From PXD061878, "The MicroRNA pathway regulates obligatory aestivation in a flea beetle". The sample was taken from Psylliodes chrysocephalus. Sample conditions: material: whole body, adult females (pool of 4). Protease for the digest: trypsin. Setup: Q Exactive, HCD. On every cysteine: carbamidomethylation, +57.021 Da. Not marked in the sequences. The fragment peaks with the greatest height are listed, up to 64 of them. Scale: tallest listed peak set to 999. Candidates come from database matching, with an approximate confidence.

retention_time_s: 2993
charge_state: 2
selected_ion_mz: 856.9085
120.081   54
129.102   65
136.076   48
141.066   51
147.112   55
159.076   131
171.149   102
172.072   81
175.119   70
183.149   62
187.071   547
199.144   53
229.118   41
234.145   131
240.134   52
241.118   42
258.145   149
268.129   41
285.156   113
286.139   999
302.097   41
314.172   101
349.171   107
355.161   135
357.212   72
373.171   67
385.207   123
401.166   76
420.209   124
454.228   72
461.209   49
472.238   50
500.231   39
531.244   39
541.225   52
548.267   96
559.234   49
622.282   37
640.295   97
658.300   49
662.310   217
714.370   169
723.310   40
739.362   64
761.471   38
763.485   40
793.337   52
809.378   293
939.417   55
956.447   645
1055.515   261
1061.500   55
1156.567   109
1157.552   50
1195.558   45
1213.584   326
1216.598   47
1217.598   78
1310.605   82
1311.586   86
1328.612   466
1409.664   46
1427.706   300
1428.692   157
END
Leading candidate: GEVVN(+0.98)GTVFFNQADSK
Confidence: 0.99
Calculated monoisotopic mass: 1711.8053 Da; Backbone bonds with an ion: 14 of 15; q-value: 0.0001; Source protein: Superoxide dismutase [Cu-Zn] (PSYICH_LOCUS7006, A0A9P0CWJ3); Location: 11-26
Fragment assignments: 147.112 y(1); 234.145 y(2); 349.171 y(3); 420.209 y(4); 548.267 y(5); 662.310 y(6); 809.378 y(7); 956.447 y(8); 1055.515 y(9); 1156.567 y(10); 1213.584 y(11); 1328.612 y(12); 187.071 b(2); 286.139 b(3); 385.207 b(4); 500.231 b(5); 658.300 b(7); 129.102 y(1)-H2O; 531.244 y(5)-NH3; 939.417 y(8)-NH3; 1310.605 y(12)-H2O; 1311.586 y(12)-NH3; 1409.664 y(13)-H2O; 268.129 b(3)-H2O; 640.295 b(7)-H2O; 739.362 b(8)-H2O; 159.076 a(2); 258.145 a(3); 357.212 a(4); 472.238 a(5); 171.149 VV-CO internal; 199.144 VV internal; 229.118 EV internal; 314.172 VVN(+0.98) internal; 373.171 VN(+0.98)GT internal; 120.081 F immonium